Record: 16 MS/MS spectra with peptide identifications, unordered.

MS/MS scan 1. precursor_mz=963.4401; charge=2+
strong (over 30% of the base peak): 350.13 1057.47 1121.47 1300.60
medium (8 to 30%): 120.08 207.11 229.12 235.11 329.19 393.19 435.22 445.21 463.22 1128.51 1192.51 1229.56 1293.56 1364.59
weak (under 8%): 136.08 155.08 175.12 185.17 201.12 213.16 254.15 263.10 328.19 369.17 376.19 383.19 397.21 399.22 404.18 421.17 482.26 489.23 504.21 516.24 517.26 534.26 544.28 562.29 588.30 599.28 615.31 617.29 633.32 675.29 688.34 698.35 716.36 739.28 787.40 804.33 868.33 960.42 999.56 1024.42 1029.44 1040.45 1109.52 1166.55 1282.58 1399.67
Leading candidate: SFDLVATAPGVEAC(+57.02)DM(+15.99)AR, 0.99
Error: -0.1 ppm
Annotation: 175.12 [y(1) +R], 393.19 [y(3) +M(+15.99)A], 739.28 [y(6) +AC(+57.02)D], 868.33 [y(7) +E], 1024.42 [y(9) +GV], 1121.47 [y(10) +P], 1192.51 [y(11) +A], 1293.56 [y(12) +T], 1364.59 [y(13) +A], 235.11 [b(2) +SF], 350.13 [b(3) +D], 463.22 [b(4) +L], 562.29 [b(5) +V], 633.32 [b(6) +A], 329.19 [y(3)-CH4SO], 675.29 [y(6)-CH4SO], 804.33 [y(7)-CH4SO], 960.42 [y(9)-CH4SO], 1057.47 [y(10)-CH4SO], 1128.51 [y(11)-CH4SO], 1229.56 [y(12)-CH4SO], 1300.60 [y(13)-CH4SO], 1399.67 [y(14)-CH4SO], 445.21 [b(4)-H2O], 544.28 [b(5)-H2O], 615.31 [b(6)-H2O], 716.36 [b(7)-H2O], 787.40 [b(8)-H2O], 207.11 [a(2)], 435.22 [a(4)], 155.08 [int. PG], 185.17 [int. LV-CO], 201.12 [int. DL-CO], 213.16 [int. LV], 229.12 [int. DL], 254.15 [int. PGV], 263.10 [int. FD], 328.19 [int. DLV], 383.19 [int. PGVE], 399.22 [int. DLVA], 120.08 [imm. F]

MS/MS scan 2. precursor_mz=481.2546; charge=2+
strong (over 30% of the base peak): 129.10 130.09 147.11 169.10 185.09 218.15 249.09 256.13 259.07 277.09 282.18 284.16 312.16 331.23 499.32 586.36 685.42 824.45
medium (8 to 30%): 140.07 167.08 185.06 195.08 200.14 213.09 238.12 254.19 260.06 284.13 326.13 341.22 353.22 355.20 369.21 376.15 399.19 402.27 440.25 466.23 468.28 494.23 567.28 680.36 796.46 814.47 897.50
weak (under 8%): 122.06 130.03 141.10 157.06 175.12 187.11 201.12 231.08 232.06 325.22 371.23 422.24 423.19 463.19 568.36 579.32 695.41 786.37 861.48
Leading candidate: M(+15.99)EVSPAIAK, 0.99
Error: -0.4 ppm
Annotation: 147.11 [y(1) +K], 218.15 [y(2) +A], 331.23 [y(3) +I], 402.27 [y(4) +A], 499.32 [y(5) +P], 586.36 [y(6) +S], 685.42 [y(7) +V], 814.47 [y(8) +E], 277.09 [b(2) +M(+15.99)E], 376.15 [b(3) +V], 463.19 [b(4) +S], 129.10 [y(1)-H2O], 130.09 [y(1)-NH3], 200.14 [y(2)-H2O], 201.12 [y(2)-NH3], 796.46 [y(8)-H2O], 213.09 [b(2)-CH4SO], 259.07 [b(2)-H2O], 312.16 [b(3)-CH4SO], 399.19 [b(4)-CH4SO], 567.28 [b(6)-CH4SO], 680.36 [b(7)-CH4SO], 249.09 [a(2)], 141.10 [int. PA-CO], 167.08 [int. SP-H2O], 169.10 [int. PA], 185.09 [int. SP], 187.11 [int. VS], 238.12 [int. SPA-H2O], 256.13 [int. SPA], 282.18 [int. PAI], 284.16 [int. VSP], 353.22 [int. PAIA], 355.20 [int. VSPA], 369.21 [int. SPAI]

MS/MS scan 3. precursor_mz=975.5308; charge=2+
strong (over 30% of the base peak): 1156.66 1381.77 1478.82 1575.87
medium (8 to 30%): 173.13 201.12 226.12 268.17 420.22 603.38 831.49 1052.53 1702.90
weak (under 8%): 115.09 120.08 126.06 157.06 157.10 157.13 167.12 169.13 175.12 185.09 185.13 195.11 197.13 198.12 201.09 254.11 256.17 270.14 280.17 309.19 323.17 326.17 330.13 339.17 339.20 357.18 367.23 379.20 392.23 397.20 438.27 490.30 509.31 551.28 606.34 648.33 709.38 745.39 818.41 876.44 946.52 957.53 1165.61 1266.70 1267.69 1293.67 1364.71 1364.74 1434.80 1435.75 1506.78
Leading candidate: SISSPPPQPLDIDLTTLR, 0.99
Error: +0.0 ppm
Annotation: 175.12 [y(1) +R], 490.30 [y(4) +TTL], 603.38 [y(5) +L], 831.49 [y(7) +ID], 946.52 [y(8) +D], 1156.66 [y(10) +PL], 1381.77 [y(12) +PQ], 1478.82 [y(13) +P], 1575.87 [y(14) +P], 201.12 [b(2) +SI], 1266.70 [y(11)-H2O], 1267.69 [y(11)-NH3], 1364.74 [y(12)-NH3], 270.14 [b(3)-H2O], 357.18 [b(4)-H2O], 551.28 [b(6)-H2O], 648.33 [b(7)-H2O], 173.13 [a(2)], 157.10 [int. SP-CO], 167.12 [int. PP-CO], 185.09 [int. SP], 195.11 [int. PP], 198.12 [int. PQ-CO], 226.12 [int. PQ], 323.17 [int. PPQ], 326.17 [int. PLD], 339.20 [int. QPL], 379.20 [int. SPPP], 420.22 [int. PPPQ]

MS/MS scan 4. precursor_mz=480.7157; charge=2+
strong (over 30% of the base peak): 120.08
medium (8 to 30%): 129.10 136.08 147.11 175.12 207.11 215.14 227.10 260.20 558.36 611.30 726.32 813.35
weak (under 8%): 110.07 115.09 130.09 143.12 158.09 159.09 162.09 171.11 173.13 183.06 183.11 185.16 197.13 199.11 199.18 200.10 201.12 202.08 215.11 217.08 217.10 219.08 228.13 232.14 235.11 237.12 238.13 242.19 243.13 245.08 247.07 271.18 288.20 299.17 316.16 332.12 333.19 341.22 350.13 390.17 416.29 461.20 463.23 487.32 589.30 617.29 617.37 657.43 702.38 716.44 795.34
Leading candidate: FSDMFTGR, 0.99
Error: -0.3 ppm
Annotation: 175.12 [y(1) +R], 232.14 [y(2) +G], 333.19 [y(3) +T], 611.30 [y(5) +MF], 726.32 [y(6) +D], 813.35 [y(7) +S], 235.11 [b(2) +FS], 350.13 [b(3) +D], 158.09 [y(1)-NH3], 215.11 [y(2)-NH3], 316.16 [y(3)-NH3], 463.23 [y(4)-NH3], 795.34 [y(7)-H2O], 217.10 [b(2)-H2O], 332.12 [b(3)-H2O], 207.11 [a(2)], 219.08 [int. DM-CO], 247.07 [int. DM], 120.08 [imm. F]

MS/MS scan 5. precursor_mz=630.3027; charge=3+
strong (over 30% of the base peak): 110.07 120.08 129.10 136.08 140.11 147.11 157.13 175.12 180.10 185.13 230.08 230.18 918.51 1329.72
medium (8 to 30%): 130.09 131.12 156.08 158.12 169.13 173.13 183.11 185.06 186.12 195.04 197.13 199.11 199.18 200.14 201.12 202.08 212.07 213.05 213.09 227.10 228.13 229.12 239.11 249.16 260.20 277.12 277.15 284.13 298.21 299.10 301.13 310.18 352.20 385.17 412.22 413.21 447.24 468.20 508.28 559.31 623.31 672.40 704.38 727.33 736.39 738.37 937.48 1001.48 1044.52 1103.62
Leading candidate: DNSLTHLDQELDM(+15.99)TLK, 0.90
Error: -1.1 ppm
Annotation: 147.11 [y(1) +K], 260.20 [y(2) +L], 508.28 [y(4) +M(+15.99)T], 623.31 [y(5) +D], 736.39 [y(6) +L], 230.08 [b(2) +DN], 129.10 [y(1)-H2O], 130.09 [y(1)-NH3], 559.31 [y(5)-CH4SO], 672.40 [y(6)-CH4SO], 1044.52 [y(9)-CH4SO], 212.07 [b(2)-H2O], 213.05 [b(2)-NH3], 299.10 [b(3)-H2O], 202.08 [a(2)], 110.07 [imm. H]

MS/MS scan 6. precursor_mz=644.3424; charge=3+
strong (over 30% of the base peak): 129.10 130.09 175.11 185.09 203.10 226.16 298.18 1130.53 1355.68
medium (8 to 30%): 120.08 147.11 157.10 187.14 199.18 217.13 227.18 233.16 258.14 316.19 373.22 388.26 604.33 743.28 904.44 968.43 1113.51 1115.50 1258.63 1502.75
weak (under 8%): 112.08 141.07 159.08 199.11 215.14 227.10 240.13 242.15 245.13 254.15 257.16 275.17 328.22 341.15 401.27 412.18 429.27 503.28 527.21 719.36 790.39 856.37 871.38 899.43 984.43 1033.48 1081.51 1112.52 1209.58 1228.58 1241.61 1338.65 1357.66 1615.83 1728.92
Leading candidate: TTLIFPKPENADTDLQK, 0.99
Error: +0.3 ppm
Annotation: 147.11 [y(1) +K], 275.17 [y(2) +Q], 388.26 [y(3) +L], 503.28 [y(4) +D], 604.33 [y(5) +T], 719.36 [y(6) +D], 790.39 [y(7) +A], 904.44 [y(8) +N], 1033.48 [y(9) +E], 1130.53 [y(10) +P], 1258.63 [y(11) +K], 1355.68 [y(12) +P], 1502.75 [y(13) +F], 1615.83 [y(14) +I], 1728.92 [y(15) +L], 203.10 [b(2) +TT], 316.19 [b(3) +L], 429.27 [b(4) +I], 129.10 [y(1)-H2O], 130.09 [y(1)-NH3], 257.16 [y(2)-H2O], 258.14 [y(2)-NH3], 1112.52 [y(10)-H2O], 1113.51 [y(10)-NH3], 1241.61 [y(11)-NH3], 1338.65 [y(12)-NH3], 185.09 [b(2)-H2O], 298.18 [b(3)-H2O], 175.11 [a(2)], 401.27 [a(4)], 187.14 [int. TL-CO], 199.11 [int. PE-CO], 199.18 [int. LI-CO], 215.14 [int. TL], 217.13 [int. FP-CO], 226.16 [int. PK], 227.10 [int. PE], 227.18 [int. LI], 242.15 [int. LQ], 245.13 [int. FP], 328.22 [int. TLI], 341.15 [int. PEN], 373.22 [int. FPK], 412.18 [int. PENA], 527.21 [int. PENAD], 120.08 [imm. F]

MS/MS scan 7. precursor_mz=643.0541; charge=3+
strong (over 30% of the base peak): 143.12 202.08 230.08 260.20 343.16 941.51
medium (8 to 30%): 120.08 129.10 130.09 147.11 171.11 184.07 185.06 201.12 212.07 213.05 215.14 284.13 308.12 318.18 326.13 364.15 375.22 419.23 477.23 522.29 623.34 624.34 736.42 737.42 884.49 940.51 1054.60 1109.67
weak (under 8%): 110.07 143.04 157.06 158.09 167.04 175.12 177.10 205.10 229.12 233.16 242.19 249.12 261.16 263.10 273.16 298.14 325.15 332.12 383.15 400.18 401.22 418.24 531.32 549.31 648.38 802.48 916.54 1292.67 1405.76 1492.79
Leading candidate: AVGGALLHVPPLSALLTAAR, 0.90
Error: -0.5 ppm
Annotation: 175.12 [y(1) +R], 418.24 [y(4) +TAA], 531.32 [y(5) +L], 802.48 [y(8) +SAL], 1109.67 [y(11) +PPL], 171.11 [b(2) +AV], 158.09 [y(1)-NH3], 143.12 [a(2)], 110.07 [imm. H]

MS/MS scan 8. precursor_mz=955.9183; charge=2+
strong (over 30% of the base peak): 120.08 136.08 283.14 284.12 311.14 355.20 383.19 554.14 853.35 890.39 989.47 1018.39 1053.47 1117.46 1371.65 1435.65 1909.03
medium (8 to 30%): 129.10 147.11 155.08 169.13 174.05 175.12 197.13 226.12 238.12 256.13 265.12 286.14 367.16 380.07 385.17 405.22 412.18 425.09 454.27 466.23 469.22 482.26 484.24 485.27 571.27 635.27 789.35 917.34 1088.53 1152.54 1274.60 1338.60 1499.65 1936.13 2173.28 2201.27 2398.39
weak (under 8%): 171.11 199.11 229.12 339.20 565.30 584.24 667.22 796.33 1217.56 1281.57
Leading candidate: FYTPGEVVTGM(+15.99)EDFM(+15.99)R, 0.99
Error: -0.3 ppm
Annotation: 175.12 [y(1) +R], 469.22 [y(3) +FM(+15.99)], 584.24 [y(4) +D], 917.34 [y(7) +GM(+15.99)E], 1018.39 [y(8) +T], 1117.46 [y(9) +V], 1499.65 [y(13)], 311.14 [b(2) +FY], 412.18 [b(3) +T], 405.22 [y(3)-CH4SO], 796.33 [y(6)-CH4SO], 853.35 [y(7)-CH4SO], 1053.47 [y(9)-CH4SO], 1152.54 [y(10)-CH4SO], 1338.60 [y(12)-CH4SO], 1435.65 [y(13)-CH4SO], 283.14 [a(2)], 238.12 [int. TPG-H2O], 256.13 [int. TPG], 284.12 [int. PGE], 286.14 [int. GEV], 383.19 [int. PGEV], 385.17 [int. TPGE], 482.26 [int. PGEVV], 120.08 [imm. F], 136.08 [imm. Y]

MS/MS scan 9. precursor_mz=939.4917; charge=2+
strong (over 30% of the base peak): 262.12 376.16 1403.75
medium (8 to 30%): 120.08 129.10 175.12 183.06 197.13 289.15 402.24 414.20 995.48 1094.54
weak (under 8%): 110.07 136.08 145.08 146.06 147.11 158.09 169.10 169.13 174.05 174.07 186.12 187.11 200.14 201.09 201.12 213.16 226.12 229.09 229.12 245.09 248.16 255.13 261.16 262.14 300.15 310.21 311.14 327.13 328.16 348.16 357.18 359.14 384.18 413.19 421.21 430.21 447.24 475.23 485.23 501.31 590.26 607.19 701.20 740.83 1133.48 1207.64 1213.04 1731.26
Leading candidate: FNNVPVIVSTENEFIR, 0.90
Error: +0.3 ppm
Annotation: 175.12 [y(1) +R], 995.48 [y(8)], 1094.54 [y(9) +V], 1207.64 [y(10) +I], 1403.75 [y(12) +PV], 262.12 [b(2) +FN], 376.16 [b(3) +N], 475.23 [b(4) +V], 158.09 [y(1)-NH3], 245.09 [b(2)-NH3], 359.14 [b(3)-NH3], 348.16 [a(3)], 447.24 [a(4)], 169.10 [int. VS-H2O], 169.13 [int. VP-CO], 187.11 [int. VS], 197.13 [int. VP], 229.09 [int. NN], 261.16 [int. FI], 310.21 [int. PVI], 328.16 [int. NNV], 120.08 [imm. F]

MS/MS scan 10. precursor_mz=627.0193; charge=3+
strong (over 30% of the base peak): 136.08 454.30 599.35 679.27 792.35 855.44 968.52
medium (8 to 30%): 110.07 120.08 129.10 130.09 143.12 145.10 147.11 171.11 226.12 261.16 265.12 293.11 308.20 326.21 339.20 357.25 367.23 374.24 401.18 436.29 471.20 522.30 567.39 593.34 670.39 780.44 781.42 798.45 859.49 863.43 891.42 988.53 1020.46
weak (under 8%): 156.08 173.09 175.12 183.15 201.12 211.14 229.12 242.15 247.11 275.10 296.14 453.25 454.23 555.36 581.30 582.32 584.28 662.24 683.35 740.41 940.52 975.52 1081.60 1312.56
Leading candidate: TAVLHAFDIIQAPQLNK, 0.99
Error: -0.1 ppm
Annotation: 147.11 [y(1) +K], 261.16 [y(2) +N], 374.24 [y(3) +L], 599.35 [y(5) +PQ], 670.39 [y(6) +A], 798.45 [y(7) +Q], 173.09 [b(2) +TA], 522.30 [b(5) +VLH], 593.34 [b(6) +A], 740.41 [b(7) +F], 855.44 [b(8) +D], 968.52 [b(9) +I], 1081.60 [b(10) +I], 129.10 [y(1)-H2O], 130.09 [y(1)-NH3], 582.32 [y(5)-NH3], 781.42 [y(7)-NH3], 367.23 [b(4)-H2O], 145.10 [a(2)], 940.52 [a(9)], 339.20 [int. PQL], 453.25 [int. PQLN], 471.20 [int. HAFD], 110.07 [imm. H], 120.08 [imm. F]

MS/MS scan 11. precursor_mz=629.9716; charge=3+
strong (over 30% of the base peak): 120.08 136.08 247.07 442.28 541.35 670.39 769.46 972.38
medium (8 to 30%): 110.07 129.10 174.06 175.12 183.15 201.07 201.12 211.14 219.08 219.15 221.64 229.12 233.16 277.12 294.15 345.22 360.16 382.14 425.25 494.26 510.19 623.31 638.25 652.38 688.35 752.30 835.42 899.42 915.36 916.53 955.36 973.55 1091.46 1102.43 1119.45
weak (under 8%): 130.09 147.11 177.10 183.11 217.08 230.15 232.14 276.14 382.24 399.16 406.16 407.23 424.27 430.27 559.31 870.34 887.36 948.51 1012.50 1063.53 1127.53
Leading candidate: DEHQQNYGFVEVPIGR, 0.99
Error: +1.0 ppm
Annotation: 175.12 [y(1) +R], 232.14 [y(2) +G], 345.22 [y(3) +I], 442.28 [y(4) +P], 221.64 [y(4)++], 541.35 [y(5) +V], 670.39 [y(6) +E], 769.46 [y(7) +V], 916.53 [y(8) +F], 973.55 [y(9) +G], 382.14 [b(3) +DEH], 510.19 [b(4) +Q], 638.25 [b(5) +Q], 752.30 [b(6) +N], 915.36 [b(7) +Y], 972.38 [b(8) +G], 1119.45 [b(9) +F], 424.27 [y(4)-H2O], 425.25 [y(4)-NH3], 652.38 [y(6)-H2O], 955.36 [b(8)-NH3], 1102.43 [b(9)-NH3], 217.08 [a(2)], 887.36 [a(7)], 1091.46 [a(9)], 183.15 [int. PI-CO], 201.12 [int. VE-CO], 211.14 [int. PI], 229.12 [int. VE], 110.07 [imm. H], 120.08 [imm. F], 136.08 [imm. Y]

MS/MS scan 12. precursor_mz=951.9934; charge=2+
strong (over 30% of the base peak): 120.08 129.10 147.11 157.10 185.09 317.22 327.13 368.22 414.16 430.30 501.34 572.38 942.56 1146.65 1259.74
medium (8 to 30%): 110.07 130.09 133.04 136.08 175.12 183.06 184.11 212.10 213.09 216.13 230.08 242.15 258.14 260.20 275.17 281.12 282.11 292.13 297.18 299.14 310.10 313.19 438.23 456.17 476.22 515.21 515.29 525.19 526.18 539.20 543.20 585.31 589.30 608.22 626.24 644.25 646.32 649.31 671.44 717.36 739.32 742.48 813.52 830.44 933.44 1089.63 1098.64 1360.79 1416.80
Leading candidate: SPNDETLGFEAAVAALGLK, 0.99
Error: -0.6 ppm
Annotation: 147.11 [y(1) +K], 260.20 [y(2) +L], 317.22 [y(3) +G], 430.30 [y(4) +L], 501.34 [y(5) +A], 572.38 [y(6) +A], 671.44 [y(7) +V], 742.48 [y(8) +A], 813.52 [y(9) +A], 942.56 [y(10) +E], 1089.63 [y(11) +F], 1146.65 [y(12) +G], 1259.74 [y(13) +L], 1360.79 [y(14) +T], 185.09 [b(2) +SP], 299.14 [b(3) +N], 414.16 [b(4) +D], 543.20 [b(5) +E], 644.25 [b(6) +T], 129.10 [y(1)-H2O], 130.09 [y(1)-NH3], 281.12 [b(3)-H2O], 282.11 [b(3)-NH3], 525.19 [b(5)-H2O], 526.18 [b(5)-NH3], 626.24 [b(6)-H2O], 739.32 [b(7)-H2O], 157.10 [a(2)], 515.21 [a(5)], 184.11 [int. PN-CO], 212.10 [int. PN], 230.08 [int. ND], 242.15 [int. AAV], 313.19 [int. AAVA], 327.13 [int. PND], 456.17 [int. PNDE], 120.08 [imm. F]

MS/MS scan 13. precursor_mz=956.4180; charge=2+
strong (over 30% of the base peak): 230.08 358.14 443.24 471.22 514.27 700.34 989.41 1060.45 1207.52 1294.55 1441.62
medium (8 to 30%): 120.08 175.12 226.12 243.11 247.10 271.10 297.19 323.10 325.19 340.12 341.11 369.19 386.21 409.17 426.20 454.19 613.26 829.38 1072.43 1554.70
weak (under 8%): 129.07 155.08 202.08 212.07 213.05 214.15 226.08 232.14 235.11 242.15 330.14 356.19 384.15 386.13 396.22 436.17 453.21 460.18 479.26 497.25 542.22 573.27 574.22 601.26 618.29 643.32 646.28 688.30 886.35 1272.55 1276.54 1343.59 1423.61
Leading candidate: DNQLFSFAC(+57.02)EGEAGPGGR, 0.99
Error: -0.1 ppm
Annotation: 175.12 [y(1) +R], 232.14 [y(2) +G], 386.21 [y(4) +PG], 443.24 [y(5) +G], 514.27 [y(6) +A], 643.32 [y(7) +E], 700.34 [y(8) +G], 829.38 [y(9) +E], 989.41 [y(10) +C(+57.02)], 1060.45 [y(11) +A], 1207.52 [y(12) +F], 1294.55 [y(13) +S], 1441.62 [y(14) +F], 1554.70 [y(15) +L], 230.08 [b(2) +DN], 358.14 [b(3) +Q], 471.22 [b(4) +L], 618.29 [b(5) +F], 369.19 [y(4)-NH3], 497.25 [y(6)-NH3], 1276.54 [y(13)-H2O], 1423.61 [y(14)-H2O], 212.07 [b(2)-H2O], 213.05 [b(2)-NH3], 340.12 [b(3)-H2O], 341.11 [b(3)-NH3], 453.21 [b(4)-H2O], 454.19 [b(4)-NH3], 601.26 [b(5)-NH3], 202.08 [a(2)], 330.14 [a(3)], 129.07 [int. AG], 155.08 [int. GP], 214.15 [int. QL-CO], 226.12 [int. AGP], 235.11 [int. FS], 242.15 [int. QL], 243.11 [int. NQ], 356.19 [int. NQL], 120.08 [imm. F]

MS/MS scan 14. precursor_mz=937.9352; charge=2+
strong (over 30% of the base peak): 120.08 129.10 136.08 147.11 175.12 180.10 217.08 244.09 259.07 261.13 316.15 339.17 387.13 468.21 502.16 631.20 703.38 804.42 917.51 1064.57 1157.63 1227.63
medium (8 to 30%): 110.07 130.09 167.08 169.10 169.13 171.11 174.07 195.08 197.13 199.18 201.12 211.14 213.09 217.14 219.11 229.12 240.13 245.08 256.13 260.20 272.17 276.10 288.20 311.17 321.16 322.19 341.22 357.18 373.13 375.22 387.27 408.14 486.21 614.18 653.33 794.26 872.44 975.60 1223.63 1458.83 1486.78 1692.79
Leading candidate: QM(+15.99)QDEYFLTSNDVIR, 0.99
Error: +2.2 ppm
Annotation: 175.12 [y(1) +R], 288.20 [y(2) +I], 387.27 [y(3) +V], 703.38 [y(6) +SND], 804.42 [y(7) +T], 917.51 [y(8) +L], 1064.57 [y(9) +F], 1227.63 [y(10) +Y], 276.10 [b(2) +QM(+15.99)], 259.07 [b(2)-NH3], 387.13 [b(3)-NH3], 502.16 [b(4)-NH3], 631.20 [b(5)-NH3], 794.26 [b(6)-NH3], 217.08 [int. DE-CO], 244.09 [int. QD], 245.08 [int. DE], 373.13 [int. QDE], 408.14 [int. DEY], 120.08 [imm. F], 136.08 [imm. Y]

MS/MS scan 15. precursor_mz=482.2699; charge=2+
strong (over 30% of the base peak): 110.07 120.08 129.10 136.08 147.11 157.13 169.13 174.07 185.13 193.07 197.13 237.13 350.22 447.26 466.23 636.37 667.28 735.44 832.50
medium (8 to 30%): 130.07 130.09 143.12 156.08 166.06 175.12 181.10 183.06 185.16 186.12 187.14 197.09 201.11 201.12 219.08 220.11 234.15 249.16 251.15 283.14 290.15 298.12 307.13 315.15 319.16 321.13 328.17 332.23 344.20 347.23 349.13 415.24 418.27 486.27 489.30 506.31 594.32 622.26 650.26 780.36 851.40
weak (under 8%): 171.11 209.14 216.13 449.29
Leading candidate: MPVFAALSK, 0.99
Error: -0.7 ppm
Annotation: 147.11 [y(1) +K], 234.15 [y(2) +S], 347.23 [y(3) +L], 418.27 [y(4) +A], 489.30 [y(5) +A], 636.37 [y(6) +F], 735.44 [y(7) +V], 832.50 [y(8) +P], 328.17 [b(3) +MPV], 129.10 [y(1)-H2O], 130.09 [y(1)-NH3], 216.13 [y(2)-H2O], 201.12 [y(4)-NH3++], 201.11 [a(2)], 290.15 [int. FAA], 344.20 [int. PVF], 415.24 [int. PVFA], 486.27 [int. PVFAA], 120.08 [imm. F]

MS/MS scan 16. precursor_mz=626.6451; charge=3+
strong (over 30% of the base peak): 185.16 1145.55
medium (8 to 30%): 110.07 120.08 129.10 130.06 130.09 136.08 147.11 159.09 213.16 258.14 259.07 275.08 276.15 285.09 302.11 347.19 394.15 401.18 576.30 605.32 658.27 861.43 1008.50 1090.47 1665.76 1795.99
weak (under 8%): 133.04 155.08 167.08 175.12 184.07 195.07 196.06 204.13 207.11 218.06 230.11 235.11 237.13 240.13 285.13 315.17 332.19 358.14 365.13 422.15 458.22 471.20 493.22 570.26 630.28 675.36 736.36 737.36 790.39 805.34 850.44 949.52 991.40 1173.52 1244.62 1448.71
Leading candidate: LVGC(+57.02)GFVHFADVTQAEK, 0.99
Error: -0.4 ppm
Annotation: 147.11 [y(1) +K], 276.15 [y(2) +E], 347.19 [y(3) +A], 576.30 [y(5) +TQ], 675.36 [y(6) +V], 790.39 [y(7) +D], 861.43 [y(8) +A], 1008.50 [y(9) +F], 1145.55 [y(10) +H], 1244.62 [y(11) +V], 1448.71 [y(13) +GF], 1665.76 [y(15) +GC(+57.02)], 213.16 [b(2) +LV], 129.10 [y(1)-H2O], 130.09 [y(1)-NH3], 258.14 [y(2)-H2O], 458.22 [y(4)-NH3], 185.16 [a(2)], 218.06 [int. GC(+57.02)], 230.11 [int. TQ], 237.13 [int. VH], 275.08 [int. GC(+57.02)G], 285.13 [int. HF], 365.13 [int. C(+57.02)GF], 422.15 [int. GC(+57.02)GF], 471.20 [int. HFAD], 110.07 [imm. H], 120.08 [imm. F], 133.04 [imm. C(cam)]

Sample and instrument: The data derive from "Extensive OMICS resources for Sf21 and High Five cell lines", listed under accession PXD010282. Organisms in this study: Spodoptera frugiperda and Trichoplusia ni. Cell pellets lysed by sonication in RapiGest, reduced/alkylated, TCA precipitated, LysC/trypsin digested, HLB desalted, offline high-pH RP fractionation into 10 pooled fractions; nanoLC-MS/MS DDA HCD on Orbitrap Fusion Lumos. Protease: trypsin. Processing: isotope clusters collapsed and converted to charge 1; other peaks left as measured.